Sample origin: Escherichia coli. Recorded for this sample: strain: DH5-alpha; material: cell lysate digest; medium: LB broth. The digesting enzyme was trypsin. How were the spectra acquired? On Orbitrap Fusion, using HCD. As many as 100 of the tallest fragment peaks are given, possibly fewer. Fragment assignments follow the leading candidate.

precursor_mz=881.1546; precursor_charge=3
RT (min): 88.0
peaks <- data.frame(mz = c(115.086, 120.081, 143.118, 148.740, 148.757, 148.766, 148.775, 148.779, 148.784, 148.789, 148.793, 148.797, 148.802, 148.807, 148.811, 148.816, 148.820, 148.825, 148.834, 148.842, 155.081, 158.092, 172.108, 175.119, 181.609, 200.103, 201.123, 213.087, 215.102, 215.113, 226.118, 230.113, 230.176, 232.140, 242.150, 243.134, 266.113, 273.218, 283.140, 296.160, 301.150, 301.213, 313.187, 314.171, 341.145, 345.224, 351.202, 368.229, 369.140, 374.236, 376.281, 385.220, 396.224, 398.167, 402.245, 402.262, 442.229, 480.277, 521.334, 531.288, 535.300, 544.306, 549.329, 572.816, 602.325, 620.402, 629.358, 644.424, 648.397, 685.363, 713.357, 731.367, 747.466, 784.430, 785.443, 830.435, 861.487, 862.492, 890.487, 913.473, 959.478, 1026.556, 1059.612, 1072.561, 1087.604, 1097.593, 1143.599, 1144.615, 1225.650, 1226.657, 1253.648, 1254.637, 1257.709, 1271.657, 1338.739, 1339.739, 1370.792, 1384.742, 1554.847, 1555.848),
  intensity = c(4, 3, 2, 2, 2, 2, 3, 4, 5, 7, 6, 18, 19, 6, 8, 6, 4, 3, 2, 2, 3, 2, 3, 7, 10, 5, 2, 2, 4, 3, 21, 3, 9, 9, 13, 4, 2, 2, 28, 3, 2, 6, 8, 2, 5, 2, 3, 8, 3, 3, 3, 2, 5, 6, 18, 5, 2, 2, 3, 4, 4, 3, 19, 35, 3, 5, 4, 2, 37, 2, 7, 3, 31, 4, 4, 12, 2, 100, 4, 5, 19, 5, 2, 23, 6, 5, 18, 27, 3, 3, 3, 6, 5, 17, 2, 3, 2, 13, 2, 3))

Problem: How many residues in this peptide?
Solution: A total of 23 residues.

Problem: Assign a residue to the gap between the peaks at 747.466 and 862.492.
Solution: Gap of 115.026 observed, consistent with residue mass 115.027 for aspartate (D).

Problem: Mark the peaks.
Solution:
* 120.081 = imm(F)
* 158.092 = y1-17
* 172.108 = int. QA-28
* 175.119 = y1
* 200.103 = int. QA
* 213.087 = int. DP
* 215.102 = int. VD
* 215.113 = y2-17
* 226.118 = int. PQ
* 232.140 = y2
* 242.150 = int. IQ
* 243.134 = int. IE
* 283.140 = int. PQG
* 313.187 = int. IQA
* 314.171 = int. VVD
* 341.145 = int. DPQ
* 345.224 = y3
* 385.220 = y4-17
* 396.224 = int. PQGI
* 398.167 = int. DPQG
* 402.245 = y4
* 442.229 = int. QAIE
* 531.288 = y5
* 602.325 = y6
* 648.397 = b4
* 713.357 = y7-18
* 731.367 = y7
* 747.466 = b5
* 830.435 = y8
* 862.492 = b6
* 890.487 = y17^2+
* 959.478 = y9
* 1072.561 = y10
* 1087.604 = b8
* 1143.599 = y11
* 1144.615 = b9
* 1253.648 = y12-18
* 1254.637 = y12-17
* 1257.709 = b10
* 1271.657 = y12
* 1370.792 = b11
* 1384.742 = y13
* 1554.847 = y15
* 1555.848 = y15 isotope

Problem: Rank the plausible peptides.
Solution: [+229.1629]-ATFVVDPQGIIQAIEVT[+27.9949]AEGIGR
Assignment confidence: highly likely

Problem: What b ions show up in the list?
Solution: b4, b5, b6, b8, b9, b10 and b11.

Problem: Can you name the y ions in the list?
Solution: y1, y2, y3, y4, y5, y6, y7, y8, y9, y10, y11, y12, y13, y15 and y17.

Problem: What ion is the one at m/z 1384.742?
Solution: Peak m/z 1384.742 -> y13: the last 13 residues (IQAIEVTAEGIGR), charge 1+.

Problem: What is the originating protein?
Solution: Alkyl hydroperoxide reductase C (ahpC, P0AE10), residues 121 to 143.